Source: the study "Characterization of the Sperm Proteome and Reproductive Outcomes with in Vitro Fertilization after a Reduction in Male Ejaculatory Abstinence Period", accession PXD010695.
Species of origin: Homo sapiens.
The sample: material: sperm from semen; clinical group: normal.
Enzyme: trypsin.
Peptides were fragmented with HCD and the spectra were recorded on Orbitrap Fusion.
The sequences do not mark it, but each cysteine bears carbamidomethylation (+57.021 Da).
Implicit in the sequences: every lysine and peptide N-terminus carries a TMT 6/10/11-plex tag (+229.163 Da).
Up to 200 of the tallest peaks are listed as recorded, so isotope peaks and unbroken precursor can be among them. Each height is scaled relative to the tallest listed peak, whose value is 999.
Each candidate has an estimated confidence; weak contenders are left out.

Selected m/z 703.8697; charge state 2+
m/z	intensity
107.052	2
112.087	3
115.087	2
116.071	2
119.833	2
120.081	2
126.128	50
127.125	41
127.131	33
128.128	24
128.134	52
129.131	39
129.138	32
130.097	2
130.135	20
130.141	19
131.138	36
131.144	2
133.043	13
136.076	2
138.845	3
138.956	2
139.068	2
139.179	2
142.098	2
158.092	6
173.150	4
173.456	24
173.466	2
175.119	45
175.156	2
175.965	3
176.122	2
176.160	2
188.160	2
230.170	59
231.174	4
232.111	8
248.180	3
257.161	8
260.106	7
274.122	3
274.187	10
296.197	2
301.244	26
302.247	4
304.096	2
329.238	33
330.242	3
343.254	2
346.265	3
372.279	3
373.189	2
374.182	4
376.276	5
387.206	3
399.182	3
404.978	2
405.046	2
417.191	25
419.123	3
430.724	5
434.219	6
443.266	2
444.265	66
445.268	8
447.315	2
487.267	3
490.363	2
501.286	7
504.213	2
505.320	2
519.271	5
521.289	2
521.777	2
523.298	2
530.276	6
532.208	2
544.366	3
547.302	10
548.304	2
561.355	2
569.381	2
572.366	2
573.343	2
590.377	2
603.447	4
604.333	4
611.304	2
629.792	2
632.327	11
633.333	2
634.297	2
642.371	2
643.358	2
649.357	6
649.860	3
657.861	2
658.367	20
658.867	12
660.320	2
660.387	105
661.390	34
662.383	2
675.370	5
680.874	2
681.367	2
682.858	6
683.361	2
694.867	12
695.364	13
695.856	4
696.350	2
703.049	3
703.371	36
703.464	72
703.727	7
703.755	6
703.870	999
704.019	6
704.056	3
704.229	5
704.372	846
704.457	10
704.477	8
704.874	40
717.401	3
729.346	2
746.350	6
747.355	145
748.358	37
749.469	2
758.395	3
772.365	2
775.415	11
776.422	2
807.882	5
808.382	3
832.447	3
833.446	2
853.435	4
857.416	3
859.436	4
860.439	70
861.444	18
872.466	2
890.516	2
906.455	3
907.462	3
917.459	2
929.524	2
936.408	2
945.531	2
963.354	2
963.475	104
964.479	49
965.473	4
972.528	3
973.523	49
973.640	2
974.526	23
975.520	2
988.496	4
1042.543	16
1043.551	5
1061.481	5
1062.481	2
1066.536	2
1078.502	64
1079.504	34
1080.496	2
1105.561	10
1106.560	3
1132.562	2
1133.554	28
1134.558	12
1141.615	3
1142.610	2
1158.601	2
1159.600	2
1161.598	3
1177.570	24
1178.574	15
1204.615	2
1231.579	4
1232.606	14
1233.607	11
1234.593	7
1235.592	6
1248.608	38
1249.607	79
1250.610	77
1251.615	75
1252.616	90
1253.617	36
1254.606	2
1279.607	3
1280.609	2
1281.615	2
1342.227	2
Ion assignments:
- y1 +R, 175.119
- y2 +V, 274.187
- y3 +C, 434.219
- y4 +L, 547.302
- y5 +I, 660.387
- y6 +D, 775.415
- y7 +M, 906.455
- y8 +G, 963.475
- y9 +D, 1078.502
- b1 +V, 329.238
- b2 +D, 444.265
- b3 +G, 501.286
- b4 +M, 632.327
- b5 +D, 747.355
- b6 +I, 860.439
- b7 +L, 973.523
- b8 +C, 1133.554
- y1-NH3, 158.092
- y2-NH3, 257.161
- y3-NH3, 417.191
- y4-NH3, 530.276
- y5-NH3, 643.358
- y9-NH3, 1061.481
- b5-H2O, 729.346
- a1, 301.244
- a4, 604.333
- a6, 832.447
- a7, 945.531
- a8, 1105.561
- precursor-H2O²⁺, 694.867
- precursor-NH3²⁺, 695.364
- precursor²⁺, 703.870
- int CV-CO, 232.111
- int CV, 260.106
- int LC, 274.122
- int DGM, 304.096
- int LCV, 373.189
- int ILC, 387.206
- int DGMD, 419.123
- imm(R-NH3), 112.087
- imm(C(cam)), 133.043
- tag ion, 230.170
- reporter ion, 126.128
- reporter ion, 127.125
- reporter ion, 127.131
- reporter ion, 128.128
- reporter ion, 128.134
- reporter ion, 129.131
- reporter ion, 129.138
- reporter ion, 130.135
- reporter ion, 130.141
- reporter ion, 131.138
- reporter ion, 131.144
- y1 M+1, 176.122
- tag ion M+1, 231.174
- a1 M+1, 302.247
- b1 M+1, 330.242
- b2 M+1, 445.268
- y4 M+1, 548.304
- b4 M+1, 633.333
- y5 M+1, 661.390
- b5 M+1, 748.358
- y6 M+1, 776.422
- a6 M+1, 833.446
- b6 M+1, 861.444
- y7 M+1, 907.462
- y8 M+1, 964.479
- b7 M+1, 974.526
- y9-NH3 M+1, 1062.481
- y9 M+1, 1079.504
- a8 M+1, 1106.560
- b8 M+1, 1134.558
Candidate: VDGMDILCVR, secure, 99%
PTMs: only the fixed ones
Theoretical neutral mass: 1405.7260 Da
Bonds covered: 9 of 9
Protein: Pyruvate dehydrogenase E1 component subunit alpha, somatic form, mitochondrial (PDHA1, P08559)
Protein positions: 254-263
Taxon: Homo sapiens
Residues the ladder does not order: none